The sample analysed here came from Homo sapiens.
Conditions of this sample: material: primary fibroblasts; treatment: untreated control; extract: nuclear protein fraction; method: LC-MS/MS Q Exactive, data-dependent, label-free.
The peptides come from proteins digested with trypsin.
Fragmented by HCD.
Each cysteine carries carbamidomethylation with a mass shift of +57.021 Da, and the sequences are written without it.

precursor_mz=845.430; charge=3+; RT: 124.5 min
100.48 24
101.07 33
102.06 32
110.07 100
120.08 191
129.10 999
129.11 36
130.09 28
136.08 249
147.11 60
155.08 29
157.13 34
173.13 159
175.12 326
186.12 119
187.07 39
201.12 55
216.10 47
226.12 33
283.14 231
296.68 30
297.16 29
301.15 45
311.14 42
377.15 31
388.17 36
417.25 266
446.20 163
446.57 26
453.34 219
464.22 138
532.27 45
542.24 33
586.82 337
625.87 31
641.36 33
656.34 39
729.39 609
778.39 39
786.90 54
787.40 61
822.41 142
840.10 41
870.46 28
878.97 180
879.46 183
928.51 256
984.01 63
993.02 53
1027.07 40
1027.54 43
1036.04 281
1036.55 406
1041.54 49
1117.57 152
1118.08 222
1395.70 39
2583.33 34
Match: DGKYSQVLAN[Deamidated]GLDNKLREDLER
Assignment confidence: very high
Alternatives: none
Modified residues: deamidation on N10
Molecular formula: C107H176N32O39
Calculated monoisotopic mass: 2533.2772 Da
Bond coverage: 11 of 21
Neutral mass: 2533.268 Da
Stretches of unproven order: D1-K3, S5-Q6, G11-D13, N14-E18, L20-E21
Ion assignments: 175.12 = y1 +R, 417.25 = y3 +LE, 532.27 = y4 +D, 586.82 = y9^2, 729.39 = y12^2 +GLD, 786.90 = y13^2 +N[Deamidated], 822.41 = y14^2 +A, 878.97 = y15^2 +L, 928.51 = y16^2 +V, 1036.04 = y18^2 +SQ, 1117.57 = y19^2 +Y, 301.15 = b3 +DGK, 464.22 = b4 +Y, 778.39 = b7 +SQV, 870.46 = y15-NH3^2, 984.01 = y17-NH3^2, 1027.54 = y18-NH3^2, 283.14 = b3-H2O, 446.20 = b4-H2O, 993.02 = b18-H2O^2, 186.12 = internal-GK, 187.07 = internal-AN[Deamidated], 216.10 = internal-SQ, 101.07 = imm. Q, 102.06 = imm. E, 129.11 = imm. R, 136.08 = imm. Y, 787.40 = y13^2 isotope